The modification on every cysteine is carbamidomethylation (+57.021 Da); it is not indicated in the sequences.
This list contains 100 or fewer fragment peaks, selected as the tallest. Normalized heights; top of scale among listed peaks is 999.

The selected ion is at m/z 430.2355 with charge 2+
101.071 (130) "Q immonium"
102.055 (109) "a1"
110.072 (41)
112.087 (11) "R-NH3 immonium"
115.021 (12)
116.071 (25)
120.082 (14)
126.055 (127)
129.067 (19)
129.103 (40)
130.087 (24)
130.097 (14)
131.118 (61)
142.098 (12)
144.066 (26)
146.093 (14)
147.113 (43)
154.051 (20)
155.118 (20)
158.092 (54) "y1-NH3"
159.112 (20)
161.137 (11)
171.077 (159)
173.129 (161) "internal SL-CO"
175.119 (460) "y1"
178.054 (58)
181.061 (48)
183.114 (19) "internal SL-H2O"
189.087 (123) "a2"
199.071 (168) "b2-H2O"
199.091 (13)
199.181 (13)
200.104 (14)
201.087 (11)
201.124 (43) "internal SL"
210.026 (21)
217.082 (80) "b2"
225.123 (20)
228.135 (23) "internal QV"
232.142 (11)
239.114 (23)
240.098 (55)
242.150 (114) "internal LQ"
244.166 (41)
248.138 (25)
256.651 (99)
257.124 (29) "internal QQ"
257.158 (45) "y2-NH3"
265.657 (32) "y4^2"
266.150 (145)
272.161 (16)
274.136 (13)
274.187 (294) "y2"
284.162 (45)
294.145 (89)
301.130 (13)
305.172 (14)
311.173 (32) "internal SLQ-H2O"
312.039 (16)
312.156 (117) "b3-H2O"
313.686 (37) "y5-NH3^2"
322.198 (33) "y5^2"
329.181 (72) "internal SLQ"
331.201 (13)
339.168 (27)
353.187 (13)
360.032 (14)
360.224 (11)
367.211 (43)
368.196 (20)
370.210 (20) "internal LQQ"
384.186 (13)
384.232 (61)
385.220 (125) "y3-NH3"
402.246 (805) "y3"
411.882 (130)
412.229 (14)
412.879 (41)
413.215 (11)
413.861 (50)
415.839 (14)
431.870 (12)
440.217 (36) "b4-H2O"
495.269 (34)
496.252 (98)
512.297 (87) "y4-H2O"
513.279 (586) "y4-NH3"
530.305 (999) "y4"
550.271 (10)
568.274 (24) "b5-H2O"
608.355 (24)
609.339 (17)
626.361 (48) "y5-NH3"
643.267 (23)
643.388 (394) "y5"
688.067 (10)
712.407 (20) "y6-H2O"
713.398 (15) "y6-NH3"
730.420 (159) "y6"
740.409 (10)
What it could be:
- ESLQQVR 99%
PTMs: none | Error: +0.6 ppm | Bonds covered: 6 of 6 | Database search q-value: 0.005 | Source protein: Signal transducer and activator of transcription 1-alpha/beta (STAT1, P42224) | Taxon: Homo sapiens | Cleavage: one end was not made by the enzyme | Stretches of unproven order: none

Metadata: The protein sample was treated with trypsin for digestion. Instrument: Q Exactive, HCD.